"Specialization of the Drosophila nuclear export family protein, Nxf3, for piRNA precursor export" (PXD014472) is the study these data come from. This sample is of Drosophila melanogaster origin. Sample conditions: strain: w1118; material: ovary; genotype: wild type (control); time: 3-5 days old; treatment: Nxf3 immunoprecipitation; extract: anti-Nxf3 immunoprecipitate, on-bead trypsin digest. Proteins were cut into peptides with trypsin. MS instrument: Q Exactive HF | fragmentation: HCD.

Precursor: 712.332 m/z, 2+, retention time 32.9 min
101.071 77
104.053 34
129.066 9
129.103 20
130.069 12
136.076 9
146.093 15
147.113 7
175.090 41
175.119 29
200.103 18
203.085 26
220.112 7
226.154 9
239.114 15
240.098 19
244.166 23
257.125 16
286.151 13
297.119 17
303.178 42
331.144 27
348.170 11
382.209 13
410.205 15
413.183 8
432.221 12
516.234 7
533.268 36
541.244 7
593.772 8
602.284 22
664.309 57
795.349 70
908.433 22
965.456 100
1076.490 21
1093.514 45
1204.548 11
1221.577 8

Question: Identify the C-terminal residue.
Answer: Arginine [R].

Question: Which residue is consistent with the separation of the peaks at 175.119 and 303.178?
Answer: Spacing 128.059 -> glutamine (Q), residue mass 128.059.

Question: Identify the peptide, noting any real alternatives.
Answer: MAQQGLMMTEQR
Estimated confidence: 99%
Next best: none close

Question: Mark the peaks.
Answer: [(175.119, "y(1)"), (303.178, "y(2)"), (432.221, "y(3)"), (533.268, "y(4)"), (664.309, "y(5)"), (795.349, "y(6)"), (908.433, "y(7)"), (965.456, "y(8)"), (1093.514, "y(9)"), (1221.577, "y(10)"), (203.085, "b(2)"), (331.144, "b(3)"), (286.151, "y(2)-17"), (1076.490, "y(9)-17"), (1204.548, "y(10)-17"), (602.284, "y(10)-18^2"), (175.090, "a(2)"), (200.103, "int AQ"), (257.125, "int QQ"), (101.071, "immonium Q"), (104.053, "immonium M")]

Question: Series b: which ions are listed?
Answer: b2 and b3.

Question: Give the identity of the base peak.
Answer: The peak at m/z 965.456 is the ion y(8), which here means the last 8 residues (GLMMTEQR), charge 1+.

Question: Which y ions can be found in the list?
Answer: y1, y2, y3, y4, y5, y6, y7, y8, y9 and y10.

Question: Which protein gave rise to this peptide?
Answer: Defective chorion protein, FC125 isoform (dec, P18169), residues 650 to 661 (not unique: other genes encoding it, 1).